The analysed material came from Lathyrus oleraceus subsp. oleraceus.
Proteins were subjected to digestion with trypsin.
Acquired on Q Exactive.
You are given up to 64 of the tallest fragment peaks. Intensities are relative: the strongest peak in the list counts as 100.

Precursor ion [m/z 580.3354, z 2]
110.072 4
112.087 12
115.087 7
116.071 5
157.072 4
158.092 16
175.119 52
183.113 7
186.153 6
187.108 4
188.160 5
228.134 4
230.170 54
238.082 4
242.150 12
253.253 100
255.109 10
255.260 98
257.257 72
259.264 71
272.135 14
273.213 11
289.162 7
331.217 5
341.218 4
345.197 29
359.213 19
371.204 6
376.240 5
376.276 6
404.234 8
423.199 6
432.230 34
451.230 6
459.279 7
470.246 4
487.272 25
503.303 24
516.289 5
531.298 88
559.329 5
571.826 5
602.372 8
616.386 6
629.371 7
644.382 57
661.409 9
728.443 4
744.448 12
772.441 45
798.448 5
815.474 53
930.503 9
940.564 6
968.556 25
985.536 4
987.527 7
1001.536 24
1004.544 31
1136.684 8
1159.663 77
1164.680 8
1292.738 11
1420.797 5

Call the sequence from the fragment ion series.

Precursor m/z 580.3354 at 2+ works out to 1158.656 Da neutral mass.

Here is the y series, read from the C-terminus and starting from water plus a proton (19.018):
y1 175.119: +156.101 = R
y2 289.162: +114.043 = N
y4 516.289: +227.127 = a gap, perhaps A + R, or L/I + N, or Q + V
y5 629.371: +113.082 = L/I
y6 728.443: +99.072 = V
y7 815.474: +87.031 = S
The gap from the last y ion to the whole peptide (MH+) is 344.19, which corresponds to D with the terminal +229.16

b series, N-terminal end first, starting from the mass of a proton (1.007):
b1 345.197: +344.190 = D with the terminal +229.16
b2 432.230: +87.033 = S
b3 531.298: +99.068 = V
b4 644.382: +113.084 = L/I
b5 772.441: +128.059 = Q
(MH+ - H2O) less the final b ion: 369.21 = an open gap

The complement of y 289.162 lies 99.07 from b 772.441: V

The sequence assigned to this spectrum is (tmt)-DSVLQVNR, and its computed mass is 1158.656 Da. The steps do not tell L from I, so the letters chosen there are not shown by the ladders.

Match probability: 99%
Ion assignments:
mz,ion
531.298,b(3)
1159.663,prec
644.382,b(4)
230.170,tag ion
815.474,y(7)
175.119,y(1)
772.441,b(5)
432.230,b(2)
345.197,b(1)
503.303,a(3)
158.092,y(1)-NH3
272.135,y(2)-NH3
744.448,a(5)
112.087,imm. R-NH3
404.234,a(2)
289.162,y(2)
629.371,y(5)
616.386,a(4)
371.204,y(3)-NH3
571.826,prec-NH3²⁺
516.289,y(4)
798.448,y(7)-NH3
728.443,y(6)
341.218,internal VLQ